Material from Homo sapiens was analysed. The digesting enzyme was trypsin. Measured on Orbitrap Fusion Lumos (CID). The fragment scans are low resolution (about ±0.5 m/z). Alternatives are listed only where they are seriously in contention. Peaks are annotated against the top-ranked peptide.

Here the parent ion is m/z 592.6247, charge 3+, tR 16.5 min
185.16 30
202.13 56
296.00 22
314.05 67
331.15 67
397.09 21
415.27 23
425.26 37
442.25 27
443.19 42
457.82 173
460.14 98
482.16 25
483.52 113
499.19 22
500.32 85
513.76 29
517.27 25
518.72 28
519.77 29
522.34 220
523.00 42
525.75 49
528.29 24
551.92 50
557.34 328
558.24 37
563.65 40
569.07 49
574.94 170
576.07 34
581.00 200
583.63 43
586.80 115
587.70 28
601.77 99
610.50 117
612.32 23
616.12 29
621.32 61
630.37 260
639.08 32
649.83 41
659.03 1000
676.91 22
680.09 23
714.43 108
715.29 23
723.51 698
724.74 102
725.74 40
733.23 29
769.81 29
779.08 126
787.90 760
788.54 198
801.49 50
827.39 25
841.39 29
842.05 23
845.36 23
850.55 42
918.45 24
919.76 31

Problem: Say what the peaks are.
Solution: y4 at 500.32, y5 at 557.34, y6++ at 457.82, y7++ at 522.34, y10++ at 659.03, y11++ at 723.51, y12++ at 787.90, b2 at 202.13, b3 at 331.15, b4 at 460.14, b5 at 517.27, b7 at 733.23, b9++ at 610.50, b13++ at 801.49, y11-H2O++ at 714.43, y12-H2O++ at 779.08, b4-NH3 at 443.19, b5-H2O at 499.19, b9-NH3++ or b9-H2O++ at 601.77, y5 isotope at 558.24

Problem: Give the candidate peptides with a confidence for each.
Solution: SNEEGSEEK[TMT6plex]GPEVR, probability 0.99